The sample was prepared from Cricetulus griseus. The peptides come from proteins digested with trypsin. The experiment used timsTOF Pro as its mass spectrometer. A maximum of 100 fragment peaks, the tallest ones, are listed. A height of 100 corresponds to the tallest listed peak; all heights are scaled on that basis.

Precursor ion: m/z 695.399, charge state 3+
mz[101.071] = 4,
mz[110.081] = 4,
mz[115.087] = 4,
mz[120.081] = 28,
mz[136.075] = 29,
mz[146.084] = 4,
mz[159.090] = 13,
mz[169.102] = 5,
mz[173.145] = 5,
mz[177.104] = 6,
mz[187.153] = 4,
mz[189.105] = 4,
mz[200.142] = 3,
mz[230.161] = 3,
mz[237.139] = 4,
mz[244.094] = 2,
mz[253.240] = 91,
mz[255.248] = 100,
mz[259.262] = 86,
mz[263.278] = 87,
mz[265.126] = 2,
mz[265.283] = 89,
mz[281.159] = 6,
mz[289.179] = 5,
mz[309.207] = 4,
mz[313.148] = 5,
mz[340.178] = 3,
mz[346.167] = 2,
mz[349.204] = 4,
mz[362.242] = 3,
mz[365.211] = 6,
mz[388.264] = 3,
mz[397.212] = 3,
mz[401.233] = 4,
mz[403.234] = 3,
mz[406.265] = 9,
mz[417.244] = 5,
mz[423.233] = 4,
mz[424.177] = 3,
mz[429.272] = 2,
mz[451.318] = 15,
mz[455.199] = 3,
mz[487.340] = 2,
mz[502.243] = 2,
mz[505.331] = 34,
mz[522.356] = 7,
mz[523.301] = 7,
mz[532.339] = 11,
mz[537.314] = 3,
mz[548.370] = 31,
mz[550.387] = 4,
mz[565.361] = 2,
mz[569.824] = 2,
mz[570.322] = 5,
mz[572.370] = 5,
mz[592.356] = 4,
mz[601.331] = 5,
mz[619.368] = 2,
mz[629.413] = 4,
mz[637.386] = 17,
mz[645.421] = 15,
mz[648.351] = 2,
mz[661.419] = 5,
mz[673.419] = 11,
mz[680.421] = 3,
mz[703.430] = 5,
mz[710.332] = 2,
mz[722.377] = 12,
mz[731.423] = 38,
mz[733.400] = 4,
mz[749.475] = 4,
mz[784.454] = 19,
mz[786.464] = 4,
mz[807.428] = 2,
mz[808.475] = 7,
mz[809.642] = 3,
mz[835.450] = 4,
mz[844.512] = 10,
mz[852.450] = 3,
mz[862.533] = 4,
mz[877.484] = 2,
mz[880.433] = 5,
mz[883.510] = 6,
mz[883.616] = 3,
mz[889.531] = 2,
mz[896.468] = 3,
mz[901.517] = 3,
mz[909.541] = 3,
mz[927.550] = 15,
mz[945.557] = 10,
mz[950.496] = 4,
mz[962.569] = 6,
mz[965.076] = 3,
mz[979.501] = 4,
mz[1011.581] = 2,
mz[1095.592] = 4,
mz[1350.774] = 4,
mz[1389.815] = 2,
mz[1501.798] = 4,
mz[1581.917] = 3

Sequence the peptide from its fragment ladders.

Precursor m/z 695.399, charge 3+, neutral mass 2083.175 Da.

y series, read from the C-terminus, starting from water plus a proton (19.018):
y1 451.318: +432.300 = K(+304.21)
y2 522.356: +71.038 = A
y3 637.386: +115.030 = D
y4 784.454: +147.068 = F
y5 883.510: +99.056 = V
y6 1011.581: +128.071 = Q
MH+ minus the last y ion: 1072.60 = an unassigned stretch

Reading from the N-terminal end, the b series starts at a proton (1.007):
b1 406.265: +405.258 = T with the terminal +304.21
b2 505.331: +99.066 = V
b4 731.423: +226.092 = a gap (could be E + P, in either order)
b5 844.512: +113.089 = L/I
b6 945.557: +101.045 = T

Across the two ladders, b 945.557 to the complement of y 1011.581: 128.05 = Q

Putting the steps together: [TMTpro]-TV[gap 226.092]LTQQVFDAK[TMTpro]. This is not a full sequence. Read L as L or I.

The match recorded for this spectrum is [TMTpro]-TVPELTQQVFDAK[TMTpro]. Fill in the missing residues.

226.092 Da is PE, whose residues add up to 226.095.
Total: 2083.181 Da calculated, 2083.175 Da from the precursor.

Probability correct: 99%
What each peak is: b4 731.423, b2 505.331, immonium F 120.081, y4 784.454, y3 637.386, y1 451.318, b6-H2O 927.550, b6 945.557, b5 844.512, b1 406.265, y2 522.356, y5 883.510, y7^2 570.322, a4 703.430, y10-NH3^2 733.400, immonium Q 101.071, y6 1011.581, y3-H2O 619.368